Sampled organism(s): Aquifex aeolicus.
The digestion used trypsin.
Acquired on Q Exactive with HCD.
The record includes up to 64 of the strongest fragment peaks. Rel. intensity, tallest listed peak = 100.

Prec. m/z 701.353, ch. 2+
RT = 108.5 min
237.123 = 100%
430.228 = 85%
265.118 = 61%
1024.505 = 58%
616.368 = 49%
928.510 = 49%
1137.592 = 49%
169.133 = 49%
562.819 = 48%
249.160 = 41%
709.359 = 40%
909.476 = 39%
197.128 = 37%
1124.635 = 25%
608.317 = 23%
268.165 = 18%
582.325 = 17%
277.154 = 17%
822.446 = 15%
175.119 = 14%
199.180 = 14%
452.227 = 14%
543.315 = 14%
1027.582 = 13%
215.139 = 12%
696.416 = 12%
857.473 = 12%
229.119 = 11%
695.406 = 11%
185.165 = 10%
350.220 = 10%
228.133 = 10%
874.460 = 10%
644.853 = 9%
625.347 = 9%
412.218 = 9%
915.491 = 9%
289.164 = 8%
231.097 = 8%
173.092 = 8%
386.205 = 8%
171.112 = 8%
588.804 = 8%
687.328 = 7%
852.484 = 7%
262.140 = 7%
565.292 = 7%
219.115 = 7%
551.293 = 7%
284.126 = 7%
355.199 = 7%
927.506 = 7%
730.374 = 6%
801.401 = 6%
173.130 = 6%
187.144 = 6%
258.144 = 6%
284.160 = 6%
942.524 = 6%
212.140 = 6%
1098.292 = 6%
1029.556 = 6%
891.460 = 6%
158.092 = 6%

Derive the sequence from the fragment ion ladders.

Neutral mass 1400.691 Da (precursor m/z 701.353, 2+).

y ions read from the C-terminal end; the starting point is water plus a proton (19.018):
y1 175.119: +156.101 = R
y2 289.164: +114.045 = N
y3 452.227: +163.063 = Y
y4 551.293: +99.066 = V
y5 608.317: +57.024 = G
y6 709.359: +101.042 = T
y7 822.446: +113.087 = L/I
y8 909.476: +87.030 = S
y9 1024.505: +115.029 = D
y10 1137.592: +113.087 = L/I
Delta mass, final y ion to intact peptide (MH+): 264.11 = possibly T + Y

That gives [264.11 Da]LDSLTGVYNR; these steps do not settle the rest. L is written for L/I.

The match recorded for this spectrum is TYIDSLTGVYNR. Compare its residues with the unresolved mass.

264.11 Da is TY, whose residues add up to 264.111.
Peptide mass: 1400.694 Da (calculated).

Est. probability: 0.99
Interpreted peaks:
m/z 175.119: y1
m/z 289.164: y2
m/z 452.227: y3
m/z 551.293: y4
m/z 608.317: y5
m/z 709.359: y6
m/z 822.446: y7
m/z 909.476: y8
m/z 1024.505: y9
m/z 1137.592: y10
m/z 265.118: b2
m/z 158.092: y1-NH3
m/z 891.460: y8-H2O
m/z 237.123: a2
m/z 258.144: internal TGV
Probably co-isolated: LYPVASNLIPADK, 2+, precursor 700.89. Ions: y2 262.140, b2 277.154, y4 430.228, y5 543.315, y8 857.473, y9 928.510, y10 1027.582, y11 1124.635